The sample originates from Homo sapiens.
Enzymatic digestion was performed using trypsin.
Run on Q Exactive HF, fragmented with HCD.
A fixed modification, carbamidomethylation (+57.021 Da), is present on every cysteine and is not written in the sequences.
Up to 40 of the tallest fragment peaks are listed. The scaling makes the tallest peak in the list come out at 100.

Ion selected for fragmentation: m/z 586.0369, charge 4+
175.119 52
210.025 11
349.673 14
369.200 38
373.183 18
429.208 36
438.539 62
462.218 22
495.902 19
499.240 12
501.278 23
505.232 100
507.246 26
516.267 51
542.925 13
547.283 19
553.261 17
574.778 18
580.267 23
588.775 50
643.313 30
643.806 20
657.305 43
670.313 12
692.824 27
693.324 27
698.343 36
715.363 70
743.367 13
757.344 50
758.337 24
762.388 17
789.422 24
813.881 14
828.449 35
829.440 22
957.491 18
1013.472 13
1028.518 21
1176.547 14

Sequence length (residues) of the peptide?
It has 19 residues.

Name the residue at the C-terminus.
Arginine, written R.

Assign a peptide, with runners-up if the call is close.
RSEKPNWDYHAEIQAFGHR, probability 0.99

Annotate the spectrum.
175.119: y1, 349.673: y6-NH3++, 369.200: y3, 373.183: b3, 438.539: b10+++, 462.218: b11+++, 499.240: y4-NH3, 501.278: b4, 505.232: b12+++, 507.246: b8++, 516.267: y4, 542.925: b13+++, 574.778: y10-NH3++, 580.267: b9-NH3++, 588.775: b9++, 657.305: b10++, 692.824: b11++, 693.324: b11++ 13C, 698.343: y6-NH3, 715.363: y6, 757.344: b12++, 813.881: b13++, 828.449: y7, 957.491: y8, 1013.472: b8, 1028.518: y9, 1176.547: b9

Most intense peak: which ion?
Peak at m/z 505.232, assigned b12+++: the first 12 residues (RSEKPNWDYHAE), charge 3+.

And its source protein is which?
Large ribosomal subunit protein mL44 (MRPL44, Q9H9J2), residues 60 to 78.

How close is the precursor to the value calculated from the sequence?
The expected m/z is 586.0360, making the error +1.6 ppm.

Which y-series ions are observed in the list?
y1, y3, y4, y6, y7, y8 and y9.